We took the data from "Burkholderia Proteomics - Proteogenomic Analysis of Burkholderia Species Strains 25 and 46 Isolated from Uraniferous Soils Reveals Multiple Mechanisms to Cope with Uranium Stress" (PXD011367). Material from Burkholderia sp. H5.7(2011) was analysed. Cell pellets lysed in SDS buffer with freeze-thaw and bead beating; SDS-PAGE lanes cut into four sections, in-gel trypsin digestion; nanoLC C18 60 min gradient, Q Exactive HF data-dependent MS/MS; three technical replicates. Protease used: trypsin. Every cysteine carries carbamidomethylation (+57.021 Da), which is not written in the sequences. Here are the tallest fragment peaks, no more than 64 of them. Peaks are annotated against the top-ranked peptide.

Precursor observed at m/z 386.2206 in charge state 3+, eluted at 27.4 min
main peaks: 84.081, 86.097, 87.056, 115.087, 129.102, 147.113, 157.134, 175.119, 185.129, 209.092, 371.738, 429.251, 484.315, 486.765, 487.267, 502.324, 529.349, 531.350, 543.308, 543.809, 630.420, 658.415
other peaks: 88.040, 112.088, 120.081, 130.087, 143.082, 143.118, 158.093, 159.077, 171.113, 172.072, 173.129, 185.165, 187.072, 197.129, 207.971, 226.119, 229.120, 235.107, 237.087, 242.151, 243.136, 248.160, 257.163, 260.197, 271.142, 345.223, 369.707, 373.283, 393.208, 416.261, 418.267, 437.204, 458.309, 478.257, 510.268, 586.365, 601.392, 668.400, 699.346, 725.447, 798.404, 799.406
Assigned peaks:
175.119: y1 +R
345.223: y3 +AV
458.309: y4 +L
529.349: y5 +A
371.738: y7(2+) +GR
429.251: y8(2+) +D
486.765: y9(2+) +D
543.308: y10(2+) +L
185.129: b2 +AL
699.346: b7
158.093: y1-NH3
257.163: y2-NH3
725.447: y7-NH3
478.257: y9-NH3(2+)
157.134: a2
143.118: int AV-CO
171.113: int AV
229.120: int LD
86.097: imm(L/I)
88.040: imm(D)
112.088: imm(R-NH3)
Candidate sequences:
1) ALDDGRALAVR (99%)
Elemental formula: C48H85N17O16 | Monoisotopic mass: 1155.6360 Da | Share of listed intensity explained: 51% | Order not fixed by the main ion series: G5-R6, A9-V10
Apparently also in the isolation window: NGVELIK (2+, m/z 386.73): y1 147.113, b2 172.072, y2 260.197, b3 271.142, y3 373.283, y4 502.324, y5 601.392, y6 658.415